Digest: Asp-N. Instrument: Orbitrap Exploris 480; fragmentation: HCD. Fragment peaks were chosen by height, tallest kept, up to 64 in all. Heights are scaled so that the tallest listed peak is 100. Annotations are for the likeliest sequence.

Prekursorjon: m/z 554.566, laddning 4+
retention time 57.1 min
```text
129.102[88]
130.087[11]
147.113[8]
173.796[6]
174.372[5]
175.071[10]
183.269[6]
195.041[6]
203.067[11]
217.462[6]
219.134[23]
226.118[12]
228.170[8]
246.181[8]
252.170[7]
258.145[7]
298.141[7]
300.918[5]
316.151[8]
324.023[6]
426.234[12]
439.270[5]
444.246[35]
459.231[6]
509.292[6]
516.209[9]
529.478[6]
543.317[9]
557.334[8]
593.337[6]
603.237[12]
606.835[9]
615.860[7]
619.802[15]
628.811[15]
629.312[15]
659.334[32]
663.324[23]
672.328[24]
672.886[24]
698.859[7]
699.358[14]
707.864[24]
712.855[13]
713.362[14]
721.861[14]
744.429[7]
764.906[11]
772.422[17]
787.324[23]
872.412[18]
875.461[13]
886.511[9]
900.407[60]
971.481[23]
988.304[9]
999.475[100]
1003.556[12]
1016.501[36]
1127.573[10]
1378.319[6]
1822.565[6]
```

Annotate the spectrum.
y1 +K at 147.113; y2 +V at 246.181; y8 at 875.461; y9 +K at 1003.556; y11²⁺ +KV at 615.860; y12²⁺ +N at 672.886; y16²⁺ at 886.511; b2 +DS at 203.067; b3 +L at 316.151; b4 +K at 444.246; b6 +TN at 659.334; b7 +L at 772.422; y1-H2O at 129.102; y1-NH3 at 130.087; y2-H2O at 228.170; b3-H2O at 298.141; b4-H2O at 426.234; a2 at 175.071; a7 at 744.429

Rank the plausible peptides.
DSLKTNLVNKVKSNSNLNVK
Match confidence: very high, 99%

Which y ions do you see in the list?
y1, y2, y8, y9, y11, y12 and y16.